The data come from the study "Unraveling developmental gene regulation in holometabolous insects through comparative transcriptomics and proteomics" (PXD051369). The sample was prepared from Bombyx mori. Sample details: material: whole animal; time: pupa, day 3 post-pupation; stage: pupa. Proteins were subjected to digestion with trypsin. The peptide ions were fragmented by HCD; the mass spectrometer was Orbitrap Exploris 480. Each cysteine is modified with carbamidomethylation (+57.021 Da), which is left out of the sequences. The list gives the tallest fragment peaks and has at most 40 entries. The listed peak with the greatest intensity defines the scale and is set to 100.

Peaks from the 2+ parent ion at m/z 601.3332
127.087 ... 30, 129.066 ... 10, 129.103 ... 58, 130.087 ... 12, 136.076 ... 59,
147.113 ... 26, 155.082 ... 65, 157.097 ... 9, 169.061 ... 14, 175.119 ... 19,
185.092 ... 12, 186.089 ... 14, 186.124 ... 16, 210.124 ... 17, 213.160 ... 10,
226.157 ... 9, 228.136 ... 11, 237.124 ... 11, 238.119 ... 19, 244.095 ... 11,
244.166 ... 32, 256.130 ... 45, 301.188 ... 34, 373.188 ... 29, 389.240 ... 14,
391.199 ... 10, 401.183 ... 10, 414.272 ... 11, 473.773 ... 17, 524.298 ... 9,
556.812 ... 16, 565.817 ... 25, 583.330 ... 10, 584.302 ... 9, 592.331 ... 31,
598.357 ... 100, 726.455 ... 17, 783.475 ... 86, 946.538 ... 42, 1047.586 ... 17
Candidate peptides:
1. [Delta:H(2)C(2)]-AGTYGKPSIGPK (80%)
Neutral mass: 1200.652 Da
Peak assignments: [(127.087, "a2"), (129.103, "y1-H2O"), (130.087, "y1-NH3"), (136.076, "imm Y"), (147.113, "y1"), (155.082, "b2"), (157.097, "int PS-CO"), (185.092, "int PS"), (186.124, "int GK"), (226.157, "y2-H2O"), (228.136, "a3"), (238.119, "b3-H2O"), (244.166, "y2"), (256.130, "b3"), (301.188, "y3"), (401.183, "b4-H2O"), (414.272, "y4"), (473.773, "y9++"), (524.298, "y10++"), (592.331, "precursor-H2O++"), (598.357, "y6"), (726.455, "y7"), (783.475, "y8"), (946.538, "y9"), (1047.586, "y10")]